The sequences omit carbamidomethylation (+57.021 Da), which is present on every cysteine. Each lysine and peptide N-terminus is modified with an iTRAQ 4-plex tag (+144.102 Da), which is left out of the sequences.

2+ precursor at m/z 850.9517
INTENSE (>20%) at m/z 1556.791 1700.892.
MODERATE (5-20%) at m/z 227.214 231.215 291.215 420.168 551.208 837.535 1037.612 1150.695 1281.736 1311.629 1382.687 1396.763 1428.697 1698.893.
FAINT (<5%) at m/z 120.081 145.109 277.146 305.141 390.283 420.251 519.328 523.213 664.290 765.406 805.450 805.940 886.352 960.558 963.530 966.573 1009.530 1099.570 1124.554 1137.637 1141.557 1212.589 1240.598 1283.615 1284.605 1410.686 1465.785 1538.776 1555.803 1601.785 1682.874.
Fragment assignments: 291.215 [y1 +K]; 390.283 [y2 +V]; 966.573 [y8]; 1037.612 [y9 +A]; 1150.695 [y10 +I]; 1281.736 [y11 +M]; 1396.763 [y12 +D]; 305.141 [b1 +C]; 420.168 [b2 +D]; 551.208 [b3 +M]; 664.290 [b4 +I]; 886.352 [b6 +AE[+21.9819]]; 1311.629 [b11]; 1410.686 [b12 +V]; 277.146 [a1]; 523.213 [a3]; 1382.687 [a12]; 1700.892 [precursor]; 145.109 [tag ion]
Match: CDMIAEAIVAAVK with a sodium ion in place of a proton (+21.982 Da); the site is not settled
Certainty: 90%

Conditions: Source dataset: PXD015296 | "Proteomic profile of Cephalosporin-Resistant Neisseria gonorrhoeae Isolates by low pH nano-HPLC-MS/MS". The sample analysed here came from Neisseria gonorrhoeae. The digest was prepared with trypsin. Instrument of acquisition: Q Exactive.